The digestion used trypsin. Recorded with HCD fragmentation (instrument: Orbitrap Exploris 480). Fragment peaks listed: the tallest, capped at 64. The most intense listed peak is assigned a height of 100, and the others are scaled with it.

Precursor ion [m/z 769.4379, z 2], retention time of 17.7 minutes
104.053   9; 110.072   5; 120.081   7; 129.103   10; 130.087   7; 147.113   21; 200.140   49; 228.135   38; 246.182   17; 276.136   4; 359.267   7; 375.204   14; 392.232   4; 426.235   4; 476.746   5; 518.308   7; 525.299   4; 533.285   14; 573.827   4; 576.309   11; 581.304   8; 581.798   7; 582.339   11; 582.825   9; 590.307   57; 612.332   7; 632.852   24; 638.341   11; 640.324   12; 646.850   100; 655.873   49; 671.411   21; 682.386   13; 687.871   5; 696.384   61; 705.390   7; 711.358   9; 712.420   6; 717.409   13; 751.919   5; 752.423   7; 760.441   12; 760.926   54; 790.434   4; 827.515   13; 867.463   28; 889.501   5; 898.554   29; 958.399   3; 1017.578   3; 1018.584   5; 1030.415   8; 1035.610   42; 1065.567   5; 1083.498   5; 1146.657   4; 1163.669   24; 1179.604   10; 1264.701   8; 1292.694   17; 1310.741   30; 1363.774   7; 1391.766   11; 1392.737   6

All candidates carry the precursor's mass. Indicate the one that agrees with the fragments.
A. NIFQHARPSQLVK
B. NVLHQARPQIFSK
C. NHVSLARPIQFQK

Choice A, NIFQHARPSQLVK. Matched ions (b and y): 24 for A, 4 for B and 5 for C.

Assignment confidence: almost certain
Annotated peaks: H immonium 110.07 | F immonium 120.08 | y1-H2O 129.10 | y1-NH3 130.09 | y1 147.11 | a2 200.14 | b2 228.14 | y2 246.18 | FQ internal 276.14 | y3 359.27 | b3 375.20 | PSQL internal 426.24 | y9++ 518.31 | y10-NH3++ 573.83 | b10-H2O++ 581.30 | b10-NH3++ 581.80 | y10++ 582.34 | b10++ 590.31 | a5 612.33 | b11-NH3++ 638.34 | b5 640.32 | b11++ 646.85 | y11++ 655.87 | y6 671.41 | b12-NH3++ 687.87 | b12++ 696.38 | b6 711.36 | y12++ 712.42 | precursor-NH3++ 760.93 | y7 827.52 | b7 867.46 | y8 898.55 | y9-NH3 1018.58 | y9 1035.61 | y10 1163.67 | b10 1179.60 | a11 1264.70 | b11 1292.69 | y11 1310.74 | a12 1363.77 | b12 1391.77